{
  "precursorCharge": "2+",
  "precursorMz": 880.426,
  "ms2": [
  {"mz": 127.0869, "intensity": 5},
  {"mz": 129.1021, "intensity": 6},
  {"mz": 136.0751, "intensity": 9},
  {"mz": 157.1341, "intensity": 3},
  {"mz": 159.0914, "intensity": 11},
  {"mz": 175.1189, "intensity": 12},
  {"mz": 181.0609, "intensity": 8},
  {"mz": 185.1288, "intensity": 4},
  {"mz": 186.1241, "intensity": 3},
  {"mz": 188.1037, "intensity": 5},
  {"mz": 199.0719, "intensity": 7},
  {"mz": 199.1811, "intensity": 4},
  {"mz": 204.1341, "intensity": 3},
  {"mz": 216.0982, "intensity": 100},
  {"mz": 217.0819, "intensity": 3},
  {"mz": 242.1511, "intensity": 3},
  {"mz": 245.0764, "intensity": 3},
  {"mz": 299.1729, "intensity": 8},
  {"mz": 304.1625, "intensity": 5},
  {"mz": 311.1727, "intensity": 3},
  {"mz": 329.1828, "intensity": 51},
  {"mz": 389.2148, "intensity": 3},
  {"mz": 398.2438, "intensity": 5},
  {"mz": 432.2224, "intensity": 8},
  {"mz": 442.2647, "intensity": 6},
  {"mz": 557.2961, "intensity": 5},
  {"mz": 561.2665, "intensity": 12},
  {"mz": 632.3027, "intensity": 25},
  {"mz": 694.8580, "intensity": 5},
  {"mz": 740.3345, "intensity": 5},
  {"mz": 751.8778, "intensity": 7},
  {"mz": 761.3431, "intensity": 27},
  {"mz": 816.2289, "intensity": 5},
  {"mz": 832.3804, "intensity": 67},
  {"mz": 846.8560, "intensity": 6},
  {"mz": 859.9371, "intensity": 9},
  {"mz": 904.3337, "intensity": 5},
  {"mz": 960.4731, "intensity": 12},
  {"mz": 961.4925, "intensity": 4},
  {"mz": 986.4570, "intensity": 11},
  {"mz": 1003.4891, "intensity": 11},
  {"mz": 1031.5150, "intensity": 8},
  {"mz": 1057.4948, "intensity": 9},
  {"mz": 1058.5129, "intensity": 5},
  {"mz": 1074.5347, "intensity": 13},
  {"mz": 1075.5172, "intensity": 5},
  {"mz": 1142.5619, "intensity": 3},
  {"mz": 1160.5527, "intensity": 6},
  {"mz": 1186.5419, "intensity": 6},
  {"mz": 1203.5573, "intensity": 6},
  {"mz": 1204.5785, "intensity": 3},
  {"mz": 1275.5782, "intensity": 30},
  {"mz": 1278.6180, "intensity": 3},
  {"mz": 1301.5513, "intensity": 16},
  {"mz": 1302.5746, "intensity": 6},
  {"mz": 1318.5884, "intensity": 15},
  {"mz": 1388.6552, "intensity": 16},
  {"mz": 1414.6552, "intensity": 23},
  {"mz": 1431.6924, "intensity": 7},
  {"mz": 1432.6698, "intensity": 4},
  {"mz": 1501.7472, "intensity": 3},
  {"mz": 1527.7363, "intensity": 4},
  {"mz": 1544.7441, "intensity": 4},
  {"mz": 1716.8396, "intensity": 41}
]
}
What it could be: {"SQILDEAK[Carbamyl]AEAEQER": "90%"}
Calculated monoisotopic mass: 1758.8384 Da; Intensity explained: 66%; Bonds covered: 13 of 14; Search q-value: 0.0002; Taxon: Enterobacter cloacae; Measured neutral mass: 1758.837 Da; Residues whose order the peaks leave open: S1-Q2
Labelled peaks: y1 175.12, a2 188.10, b2-NH3 199.07, b2 216.10, int DE-CO 217.08, int QI 242.15, int DE 245.08, y2 304.16, b3-H2O 311.17, b3 329.18, y3 432.22, b4 442.26, b5 557.30, y4 561.27, y5 632.30, b7-NH3 740.33, y6 761.34, y7 832.38, y8-NH3 986.46, y8 1003.49, y9-NH3 1057.49, y9-NH3 13C 1058.51, y9 1074.53, y10-NH3 1186.54, y10 1203.56, y10 13C 1204.58, y11-NH3 1301.55, y11-NH3 13C 1302.57, y11 1318.59, y12-NH3 1414.66, y12 1431.69, y13-NH3 1527.74, y13 1544.74

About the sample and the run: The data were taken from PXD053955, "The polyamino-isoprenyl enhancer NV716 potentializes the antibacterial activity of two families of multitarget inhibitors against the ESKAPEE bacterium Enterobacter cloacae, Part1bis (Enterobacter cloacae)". The sample was sourced from Enterobacter cloacae. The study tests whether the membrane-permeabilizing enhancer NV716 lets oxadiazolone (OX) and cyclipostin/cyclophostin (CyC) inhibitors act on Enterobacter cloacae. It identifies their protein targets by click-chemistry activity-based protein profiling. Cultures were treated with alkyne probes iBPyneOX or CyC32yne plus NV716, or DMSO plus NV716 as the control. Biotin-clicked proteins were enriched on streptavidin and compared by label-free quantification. Recorded for this sample: strain: ATCC 23355; material: cell lysate; extract: streptavidin enrichment of click-labelled proteins. Proteolysis: trypsin. Instrument used: Q Exactive Plus. The peak lists were processed by MaxQuant, which moves fragments of known charge to their 1+ m/z.